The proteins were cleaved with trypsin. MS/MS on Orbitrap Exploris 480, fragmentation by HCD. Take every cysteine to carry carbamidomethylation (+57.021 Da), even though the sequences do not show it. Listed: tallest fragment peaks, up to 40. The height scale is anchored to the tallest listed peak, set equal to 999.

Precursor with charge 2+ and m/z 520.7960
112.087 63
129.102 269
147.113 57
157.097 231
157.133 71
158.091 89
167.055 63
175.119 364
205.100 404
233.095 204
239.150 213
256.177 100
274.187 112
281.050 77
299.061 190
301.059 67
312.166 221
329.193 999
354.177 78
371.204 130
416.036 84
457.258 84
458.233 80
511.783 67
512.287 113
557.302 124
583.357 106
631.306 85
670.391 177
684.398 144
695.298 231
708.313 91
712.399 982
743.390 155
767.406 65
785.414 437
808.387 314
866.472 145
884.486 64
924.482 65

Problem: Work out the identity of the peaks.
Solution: 175.12 -> y1, 329.19 -> y3, 458.23 -> y4, 557.30 -> y5, 670.39 -> y6, 785.41 -> y7, 256.18 -> b2, 371.20 -> b3, 583.36 -> b5, 712.40 -> b6, 866.47 -> b8, 158.09 -> y1-NH3, 312.17 -> y3-NH3, 767.41 -> y7-H2O, 924.48 -> y8-NH3, 239.15 -> b2-NH3, 354.18 -> b3-NH3, 512.29 -> p-NH3++, 112.09 -> imm(R-NH3)

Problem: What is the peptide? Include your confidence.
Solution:
1) VRDIVEPGR, firm

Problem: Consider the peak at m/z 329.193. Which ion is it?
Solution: The ion y3 gives the peak at m/z 329.193; it corresponds to the last 3 residues (PGR), charge 1+.

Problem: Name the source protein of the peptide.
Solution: SelT/selW/selH selenoprotein domain protein (RL0250, Q1MMR2, Rhizobium johnstonii), residues 100 to 108; it is shared, with other genes numbering 4.

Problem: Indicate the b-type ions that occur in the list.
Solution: b2, b3, b5, b6 and b8.

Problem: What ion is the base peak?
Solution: The signal at m/z 329.193 corresponds to y3, namely the last 3 residues (PGR), charge 1+.